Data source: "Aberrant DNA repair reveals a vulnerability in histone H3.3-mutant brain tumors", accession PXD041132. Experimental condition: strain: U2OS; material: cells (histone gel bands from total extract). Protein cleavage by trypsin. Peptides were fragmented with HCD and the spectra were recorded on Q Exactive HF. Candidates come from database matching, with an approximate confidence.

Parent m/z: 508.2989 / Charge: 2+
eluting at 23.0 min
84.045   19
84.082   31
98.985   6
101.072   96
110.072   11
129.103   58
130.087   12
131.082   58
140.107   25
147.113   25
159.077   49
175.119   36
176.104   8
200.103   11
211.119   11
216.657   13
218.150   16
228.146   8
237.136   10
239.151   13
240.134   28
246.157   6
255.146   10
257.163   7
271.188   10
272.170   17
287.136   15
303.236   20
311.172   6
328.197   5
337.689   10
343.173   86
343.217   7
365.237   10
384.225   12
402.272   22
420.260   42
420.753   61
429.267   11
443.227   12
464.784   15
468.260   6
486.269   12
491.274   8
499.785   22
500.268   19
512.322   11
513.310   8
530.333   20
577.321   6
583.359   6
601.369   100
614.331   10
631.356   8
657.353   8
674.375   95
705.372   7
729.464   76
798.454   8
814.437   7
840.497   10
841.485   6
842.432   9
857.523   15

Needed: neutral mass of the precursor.
1014.583 Da, i.e. (m/z − 1.00728) × 2.

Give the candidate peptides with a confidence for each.
  SAQKAQK[Propionyl]AK | 0.90

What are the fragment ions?
601.369 = y5, 101.072 = imm. Q, 729.464 = y6, 420.753 = y7-NH3++, 131.082 = a2, 129.103 = y1-H2O, 159.077 = b2, 84.082 = imm. K-NH3, 147.113 = y1, 499.785 = p-NH3++, 402.272 = y3, 530.333 = y4, 84.045 = imm. Q-NH3, 218.150 = y2, 464.784 = y8++, 287.136 = b3, 857.523 = y7, 130.087 = y1-NH3, 486.269 = b5, 384.225 = internal-AQK[Propionyl], 429.267 = y7++, 200.103 = internal-AQ, 512.322 = y4-H2O, 840.497 = y7-NH3, 365.237 = y6++, 614.331 = b6, 513.310 = y4-NH3, 798.454 = b7, 257.163 = internal-QK, 468.260 = b5-H2O, 328.197 = internal-AQK